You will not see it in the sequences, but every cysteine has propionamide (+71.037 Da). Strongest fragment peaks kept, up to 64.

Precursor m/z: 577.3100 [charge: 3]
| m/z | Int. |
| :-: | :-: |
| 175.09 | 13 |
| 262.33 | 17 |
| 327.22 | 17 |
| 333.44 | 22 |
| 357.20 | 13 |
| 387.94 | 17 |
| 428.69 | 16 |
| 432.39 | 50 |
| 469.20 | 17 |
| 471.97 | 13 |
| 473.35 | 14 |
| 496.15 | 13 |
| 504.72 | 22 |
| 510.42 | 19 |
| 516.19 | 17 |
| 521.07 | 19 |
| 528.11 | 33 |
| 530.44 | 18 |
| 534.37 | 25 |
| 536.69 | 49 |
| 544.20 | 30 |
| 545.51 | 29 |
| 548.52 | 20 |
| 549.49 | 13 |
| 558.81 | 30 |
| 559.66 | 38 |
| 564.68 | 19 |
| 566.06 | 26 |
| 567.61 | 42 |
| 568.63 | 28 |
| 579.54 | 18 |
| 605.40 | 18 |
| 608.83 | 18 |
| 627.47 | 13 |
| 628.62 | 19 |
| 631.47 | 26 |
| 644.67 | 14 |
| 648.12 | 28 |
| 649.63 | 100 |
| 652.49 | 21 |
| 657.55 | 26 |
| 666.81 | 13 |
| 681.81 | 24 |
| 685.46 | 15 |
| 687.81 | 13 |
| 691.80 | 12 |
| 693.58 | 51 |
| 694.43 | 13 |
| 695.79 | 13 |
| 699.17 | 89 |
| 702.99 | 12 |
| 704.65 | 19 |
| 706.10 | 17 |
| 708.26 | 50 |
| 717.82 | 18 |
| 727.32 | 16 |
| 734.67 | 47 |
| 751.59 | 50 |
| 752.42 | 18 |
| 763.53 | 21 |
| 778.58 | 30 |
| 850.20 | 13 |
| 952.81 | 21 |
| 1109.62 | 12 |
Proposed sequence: AAALAANQPFTEIVASR - firm, 99%
Elemental formula: C76H124N22O24; Mass error: -4.5 ppm; Share of listed intensity explained: 17%; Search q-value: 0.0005; From protein: PTS glucose transporter subunit IIA (CPZ25_020425, A0A4P9CF28); Measured neutral mass: 1728.908 Da; Order taken from the database: A1-L4, N7-Q8, P9-E12
Fragment matches: y1 175.09, y2 262.33, y3 333.44, y4 432.39, y5 545.51, y9²⁺ 510.42, y11²⁺ 631.47, b4 327.22, b16²⁺ 778.58, y13-H2O²⁺ or b8-H2O 693.58

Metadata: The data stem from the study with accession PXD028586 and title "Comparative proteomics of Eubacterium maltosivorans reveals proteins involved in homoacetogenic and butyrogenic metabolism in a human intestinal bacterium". Taxonomy: Eubacterium maltosivorans. Cells harvested at late exponential phase; in-stage-tip preparation with DTT reduction, acrylamide alkylation, on-tip trypsin digestion on C18 membranes; nanoLC-MS/MS on an LTQ-Orbitrap XL. Sample details: material: cells; time: late exponential phase. The protein sample was treated with trypsin for digestion. Dissociation method: CID. Fragment m/z values are accurate only to about 0.5.